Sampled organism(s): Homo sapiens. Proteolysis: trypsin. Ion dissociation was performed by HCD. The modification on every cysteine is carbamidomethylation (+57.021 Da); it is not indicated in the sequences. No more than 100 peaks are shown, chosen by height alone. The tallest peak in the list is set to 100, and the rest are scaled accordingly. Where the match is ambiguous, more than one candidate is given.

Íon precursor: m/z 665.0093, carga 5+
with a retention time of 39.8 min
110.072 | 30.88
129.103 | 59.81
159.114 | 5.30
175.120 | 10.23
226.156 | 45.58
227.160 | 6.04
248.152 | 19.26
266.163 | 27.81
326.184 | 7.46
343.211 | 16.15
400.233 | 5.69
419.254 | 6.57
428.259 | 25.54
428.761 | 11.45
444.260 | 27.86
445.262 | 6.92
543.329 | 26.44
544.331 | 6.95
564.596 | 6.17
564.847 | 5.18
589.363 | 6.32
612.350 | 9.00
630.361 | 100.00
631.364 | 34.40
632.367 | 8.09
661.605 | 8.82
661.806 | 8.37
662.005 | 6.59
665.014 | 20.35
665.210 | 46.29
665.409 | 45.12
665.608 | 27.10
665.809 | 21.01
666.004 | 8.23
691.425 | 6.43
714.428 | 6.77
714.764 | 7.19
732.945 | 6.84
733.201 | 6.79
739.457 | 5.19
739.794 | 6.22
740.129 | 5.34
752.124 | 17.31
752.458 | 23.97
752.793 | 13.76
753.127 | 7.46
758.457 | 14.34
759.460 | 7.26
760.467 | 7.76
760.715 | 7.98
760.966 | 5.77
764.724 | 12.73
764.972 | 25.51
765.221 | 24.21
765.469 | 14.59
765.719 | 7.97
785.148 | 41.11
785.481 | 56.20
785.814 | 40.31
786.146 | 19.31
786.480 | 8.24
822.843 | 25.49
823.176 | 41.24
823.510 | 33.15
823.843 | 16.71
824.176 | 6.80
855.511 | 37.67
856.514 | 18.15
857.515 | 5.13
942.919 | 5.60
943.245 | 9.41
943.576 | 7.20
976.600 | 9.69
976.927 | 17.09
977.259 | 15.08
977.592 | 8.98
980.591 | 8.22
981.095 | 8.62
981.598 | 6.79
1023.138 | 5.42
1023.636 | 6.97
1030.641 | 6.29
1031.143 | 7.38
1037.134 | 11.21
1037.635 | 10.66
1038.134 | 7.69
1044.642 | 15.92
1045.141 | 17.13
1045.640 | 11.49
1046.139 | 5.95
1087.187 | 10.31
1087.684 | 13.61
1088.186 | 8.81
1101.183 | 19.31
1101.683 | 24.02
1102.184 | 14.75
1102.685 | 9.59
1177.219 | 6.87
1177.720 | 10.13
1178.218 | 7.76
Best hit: HKKTAAQVLIRFHIQRNVIVIPKSVTPAR (0.90)
Precursor mass error: +8.1 ppm | Explained intensity: 60% | From protein: Aldo-keto reductase family 1 member B10 (AKR1B10, O60218) | Species: Homo sapiens | Neutral mass: 3320.010 Da | Residues whose order the peaks leave open: H1-K2, A5-V18, P27-A28
Peak labels: 110.072 imm. H, 175.120 y1, 226.156 int. PK, 227.160 int. PK 13C, 248.152 b2-18, 266.163 b2, 326.184 y3-17, 343.211 y3, 419.254 y8-18(2+), 428.259 y8(2+), 428.761 y8(2+) 13C, 444.260 y4, 445.262 y4 13C, 543.329 y5, 544.331 y5 13C, 612.350 y6-18, 630.361 y6, 631.364 y6 13C, 632.367 y6 13C2, 661.605 precursor-17(5+), 661.806 precursor-17(5+) 13C, 662.005 precursor-17(5+) 13C2, 714.428 b18(3+), 714.764 b18(3+) 13C, 752.124 b19(3+), 752.458 b19(3+) 13C, 752.793 b19(3+) 13C2, 753.127 b19(3+) 13C3, 758.457 y7, 759.460 y7 13C, 785.148 b20(3+), 785.481 b20(3+) 13C, 785.814 b20(3+) 13C2, 786.146 b20(3+) 13C3, 822.843 b21(3+), 823.176 b21(3+) 13C, 823.510 b21(3+) 13C2, 823.843 b21(3+) 13C3, 855.511 y8, 856.514 y8 13C, 857.515 y8 13C2, 942.919 y25(3+), 943.245 y25(3+) 13C, 943.576 y25(3+) 13C2, 976.600 y26(3+), 976.927 y26(3+) 13C, 977.259 y26(3+) 13C2, 977.592 y26(3+) 13C3, 1177.219 b20(2+), 1177.720 b20(2+) 13C, 1178.218 b20(2+) 13C2